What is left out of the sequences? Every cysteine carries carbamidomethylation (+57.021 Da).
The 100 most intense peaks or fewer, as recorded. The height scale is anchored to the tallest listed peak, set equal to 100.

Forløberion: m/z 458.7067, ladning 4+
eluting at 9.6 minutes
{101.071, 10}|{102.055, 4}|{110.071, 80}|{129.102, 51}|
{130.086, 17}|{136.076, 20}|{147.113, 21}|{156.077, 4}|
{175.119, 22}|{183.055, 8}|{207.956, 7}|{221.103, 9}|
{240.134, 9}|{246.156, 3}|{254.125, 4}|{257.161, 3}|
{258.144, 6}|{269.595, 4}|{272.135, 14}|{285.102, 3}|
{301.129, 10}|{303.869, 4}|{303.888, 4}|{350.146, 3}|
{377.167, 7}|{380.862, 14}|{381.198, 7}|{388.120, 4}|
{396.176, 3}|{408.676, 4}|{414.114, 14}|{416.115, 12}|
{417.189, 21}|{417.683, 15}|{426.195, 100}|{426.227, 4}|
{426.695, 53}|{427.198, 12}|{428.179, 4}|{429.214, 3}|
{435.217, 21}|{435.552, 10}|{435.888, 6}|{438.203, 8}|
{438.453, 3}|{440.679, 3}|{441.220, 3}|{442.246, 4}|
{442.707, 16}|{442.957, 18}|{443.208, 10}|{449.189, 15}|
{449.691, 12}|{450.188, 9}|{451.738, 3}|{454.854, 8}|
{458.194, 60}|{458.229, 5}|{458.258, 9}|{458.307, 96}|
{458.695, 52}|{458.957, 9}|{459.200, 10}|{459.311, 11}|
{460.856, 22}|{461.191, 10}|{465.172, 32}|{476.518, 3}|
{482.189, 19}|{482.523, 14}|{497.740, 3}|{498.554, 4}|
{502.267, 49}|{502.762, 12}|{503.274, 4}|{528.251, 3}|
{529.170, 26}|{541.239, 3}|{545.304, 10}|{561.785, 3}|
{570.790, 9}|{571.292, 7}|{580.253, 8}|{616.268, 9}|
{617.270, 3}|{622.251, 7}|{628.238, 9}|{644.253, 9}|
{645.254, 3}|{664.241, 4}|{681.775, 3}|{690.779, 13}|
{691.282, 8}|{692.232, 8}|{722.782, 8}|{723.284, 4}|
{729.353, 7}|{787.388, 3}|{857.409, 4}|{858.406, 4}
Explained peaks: 147.113 is y1; 451.738 is y7²⁺; 502.267 is y8²⁺; 570.790 is y9²⁺; 380.862 is y9³⁺; 435.217 is y10³⁺; 285.102 is b2; 529.170 is b4; 692.232 is b5; 722.782 is b11²⁺; 482.189 is b11³⁺; 129.102 is y1-H2O; 130.086 is y1-NH3; 257.161 is y2-H2O; 258.144 is y2-NH3; 561.785 is y9-H2O²⁺; 221.103 is b2-CH4SO; 350.146 is b3-CH4SO; 465.172 is b4-CH4SO; 628.238 is b5-CH4SO; 664.241 is a5; 442.707 is precursor-CH4SO⁴⁺; 101.071 is Q immonium; 102.055 is E immonium; 110.071 is H immonium; 136.076 is Y immonium; 381.198 is y9³⁺+i; 435.552 is y10³⁺+i; 435.888 is y10³⁺+2i; 442.957 is precursor-CH4SO⁴⁺+i; 443.208 is precursor-CH4SO⁴⁺+2i; 482.523 is b11³⁺+i; 571.292 is y9²⁺+i; 723.284 is b11²⁺+i
Candidate: HM(ox)EDYHTDRQDIQK
Match probability: 0.99
Lower-ranked matches: none
Calculated mass: 1830.7955 Da
Precursor error: +1.2 ppm
Intensity explained: 39%
Backbone bonds with an ion: 7 of 13
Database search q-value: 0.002
Source protein: Rho guanine nucleotide exchange factor 7 (ARHGEF7, Q14155)
Species: Homo sapiens
Observed mass: 1830.798 Da
Stretches of unproven order: H1-M2, E3-D4, D8-D11, I12-Q13

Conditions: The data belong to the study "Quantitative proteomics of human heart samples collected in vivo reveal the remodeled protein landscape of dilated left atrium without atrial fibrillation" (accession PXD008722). Sample: Homo sapiens. Experimental condition: material: right atrium biopsy; clinical group: mitral valve regurgitation; fraction: 5. Proteins were cut into peptides with trypsin. Acquisition details: instrument Q Exactive, fragmentation HCD.